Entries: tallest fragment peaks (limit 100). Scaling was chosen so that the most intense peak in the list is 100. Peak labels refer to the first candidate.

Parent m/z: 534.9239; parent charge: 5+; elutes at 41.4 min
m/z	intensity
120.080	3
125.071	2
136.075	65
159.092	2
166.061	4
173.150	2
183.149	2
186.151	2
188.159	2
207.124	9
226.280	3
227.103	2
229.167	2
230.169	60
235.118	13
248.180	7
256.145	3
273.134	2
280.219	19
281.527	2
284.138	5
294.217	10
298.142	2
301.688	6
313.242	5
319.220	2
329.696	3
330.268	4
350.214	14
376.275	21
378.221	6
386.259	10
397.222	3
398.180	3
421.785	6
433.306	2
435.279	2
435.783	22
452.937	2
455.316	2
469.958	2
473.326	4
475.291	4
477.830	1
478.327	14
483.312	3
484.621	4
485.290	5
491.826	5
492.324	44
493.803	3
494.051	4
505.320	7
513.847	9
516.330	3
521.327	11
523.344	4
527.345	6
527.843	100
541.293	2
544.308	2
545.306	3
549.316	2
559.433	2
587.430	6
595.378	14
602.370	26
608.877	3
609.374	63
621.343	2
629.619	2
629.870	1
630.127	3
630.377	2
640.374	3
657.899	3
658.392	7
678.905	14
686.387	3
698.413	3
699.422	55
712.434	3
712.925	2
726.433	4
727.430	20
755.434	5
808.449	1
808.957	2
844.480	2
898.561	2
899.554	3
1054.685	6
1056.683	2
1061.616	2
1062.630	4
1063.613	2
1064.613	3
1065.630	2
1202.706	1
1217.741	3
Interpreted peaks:
ion	m/z
y1 +K(tmt)	376.275
y2 +E	505.320
y3 +P	602.370
y3++	301.688
y4 +P	699.422
y4++	350.214
y5 +K(tmt)	1056.683
y7++ +HY	678.905
y7+++	452.937
y8++ +P	727.430
y8+++	485.290
y9++ +Y	808.957
y10++ +A	844.480
b1 +(tmt)-K(tmt)	587.430
b1++	294.217
b3++ +PW	435.783
b4++ +L	492.324
b5 +A	1054.685
b5++	527.843
b6 +Y	1217.741
b6++	609.374
b7++ +P	657.899
b8++ +H	726.433
b8+++	484.621
y6-NH3	1202.706
a1	559.433
internal PH-CO	207.124
internal PE	227.103
internal PH	235.118
internal PW-CO	256.145
internal PW	284.138
internal PWL	397.222
internal YPH	398.180
internal K(tmt)P	455.316
internal YK(tmt)	521.327
internal PHYK(tmt)	755.434
Imm-Y	136.075
Imm-W	159.092
intact tag	230.169
Best hit: (tmt)-K(tmt)PWLAYPHYK(tmt)PPEK(tmt) 99%
Elemental formula: C119[13C]16H204N24[15N]4O27; Calculated mass: 2669.5869 Da; Backbone bonds with an ion: 12 of 13; Taxon: Homo sapiens; Observed mass: 2669.583 Da

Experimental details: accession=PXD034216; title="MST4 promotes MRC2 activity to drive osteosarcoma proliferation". This sample is of Homo sapiens origin. Conditions of this sample: strain: SaOS-2; material: osteosarcoma cells; tmt mix: MST4 overexpression and empty vector control, three replicates each. Cleaved with trypsin. The measurements used Orbitrap Fusion as the mass spectrometer and HCD for fragmentation.